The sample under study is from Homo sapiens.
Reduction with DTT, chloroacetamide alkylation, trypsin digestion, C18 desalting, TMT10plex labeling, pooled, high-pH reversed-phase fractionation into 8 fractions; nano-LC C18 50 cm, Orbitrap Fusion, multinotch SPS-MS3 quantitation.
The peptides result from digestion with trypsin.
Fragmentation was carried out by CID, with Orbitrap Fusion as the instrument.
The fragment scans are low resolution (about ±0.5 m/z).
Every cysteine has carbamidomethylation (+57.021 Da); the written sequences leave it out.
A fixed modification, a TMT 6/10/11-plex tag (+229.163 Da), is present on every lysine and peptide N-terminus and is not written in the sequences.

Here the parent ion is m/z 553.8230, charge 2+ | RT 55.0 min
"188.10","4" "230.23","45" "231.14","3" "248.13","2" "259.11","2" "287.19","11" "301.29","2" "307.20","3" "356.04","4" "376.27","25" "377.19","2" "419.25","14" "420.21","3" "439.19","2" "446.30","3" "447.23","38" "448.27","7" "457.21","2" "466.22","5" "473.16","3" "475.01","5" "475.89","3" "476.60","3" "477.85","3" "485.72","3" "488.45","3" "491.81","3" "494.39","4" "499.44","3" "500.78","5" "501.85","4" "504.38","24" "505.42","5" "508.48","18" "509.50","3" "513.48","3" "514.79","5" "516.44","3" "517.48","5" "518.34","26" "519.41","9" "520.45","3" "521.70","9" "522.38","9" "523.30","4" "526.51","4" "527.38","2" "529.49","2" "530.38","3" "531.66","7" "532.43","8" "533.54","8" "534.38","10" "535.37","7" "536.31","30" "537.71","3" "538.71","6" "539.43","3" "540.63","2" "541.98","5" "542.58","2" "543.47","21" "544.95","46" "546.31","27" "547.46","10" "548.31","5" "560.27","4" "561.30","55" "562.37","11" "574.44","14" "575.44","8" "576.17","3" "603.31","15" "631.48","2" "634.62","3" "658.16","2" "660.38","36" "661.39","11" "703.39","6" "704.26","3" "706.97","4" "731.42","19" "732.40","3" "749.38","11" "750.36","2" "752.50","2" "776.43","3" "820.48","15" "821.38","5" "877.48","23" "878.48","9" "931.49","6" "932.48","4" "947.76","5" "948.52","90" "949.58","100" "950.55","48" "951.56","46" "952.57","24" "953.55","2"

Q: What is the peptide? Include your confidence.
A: GCVGGAK, 99%

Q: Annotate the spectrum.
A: 376.27 = y1 | 504.38 = y3 | 561.30 = y4 | 820.48 = y6 | 287.19 = b1 | 546.31 = b3 | 603.31 = b4 | 731.42 = b6 | 259.11 = a1 | 419.25 = a2 | 518.34 = a3 | 447.23 = b2 or y2 | 660.38 = y5 or b5 | 544.95 = parent-18^2+ | 377.19 = y1 13C | 505.42 = y3 13C | 547.46 = b3 13C | 562.37 = y4 13C | 732.40 = b6 13C | 821.38 = y6 13C

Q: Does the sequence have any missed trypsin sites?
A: None were missed.

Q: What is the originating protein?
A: Aladin (AAAS, Q9NRG9), residues 367 to 373.